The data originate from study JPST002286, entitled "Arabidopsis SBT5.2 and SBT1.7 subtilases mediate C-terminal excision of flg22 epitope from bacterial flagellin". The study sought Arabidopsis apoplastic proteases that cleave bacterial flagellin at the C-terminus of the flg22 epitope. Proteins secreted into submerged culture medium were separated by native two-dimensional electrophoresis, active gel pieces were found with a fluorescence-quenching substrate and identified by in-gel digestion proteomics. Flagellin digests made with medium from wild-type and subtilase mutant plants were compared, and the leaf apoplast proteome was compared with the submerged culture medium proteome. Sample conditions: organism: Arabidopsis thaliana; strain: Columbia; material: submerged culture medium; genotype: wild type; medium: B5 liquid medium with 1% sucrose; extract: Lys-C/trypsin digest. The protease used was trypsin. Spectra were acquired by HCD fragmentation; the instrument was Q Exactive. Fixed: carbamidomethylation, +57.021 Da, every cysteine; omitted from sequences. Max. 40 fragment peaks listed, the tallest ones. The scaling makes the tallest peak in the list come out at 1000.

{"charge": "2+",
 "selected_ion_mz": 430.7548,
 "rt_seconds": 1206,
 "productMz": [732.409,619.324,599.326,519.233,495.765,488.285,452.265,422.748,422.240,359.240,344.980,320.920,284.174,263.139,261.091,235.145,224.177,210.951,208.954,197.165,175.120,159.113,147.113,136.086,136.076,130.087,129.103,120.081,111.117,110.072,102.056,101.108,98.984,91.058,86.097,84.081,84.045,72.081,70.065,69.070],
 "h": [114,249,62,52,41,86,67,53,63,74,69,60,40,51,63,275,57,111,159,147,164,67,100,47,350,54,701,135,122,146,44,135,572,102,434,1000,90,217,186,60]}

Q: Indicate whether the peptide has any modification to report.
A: No modifications to list.

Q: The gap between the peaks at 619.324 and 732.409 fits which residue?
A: With a residue mass of 113.084, leucine or isoleucine (L/I) matches the gap of 113.085.

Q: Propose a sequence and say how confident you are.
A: KLMEALR - near certain, 99%

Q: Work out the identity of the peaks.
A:
- imm. E-H2O, 84.045
- imm. K-NH3, 84.081
- imm. L/I, 86.097
- a1, 101.108
- imm. E, 102.056
- y1, 175.120
- b2-H2O, 224.177
- y3, 359.240
- precursor-NH3²⁺, 422.240
- y4, 488.285
- y5, 619.324
- y6, 732.409

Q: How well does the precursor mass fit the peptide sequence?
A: By calculation the m/z is 430.7548, which means an error of +0.1 ppm.

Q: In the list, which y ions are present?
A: y1, y3, y4, y5 and y6.

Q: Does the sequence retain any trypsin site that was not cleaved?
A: 1 altogether: after K1.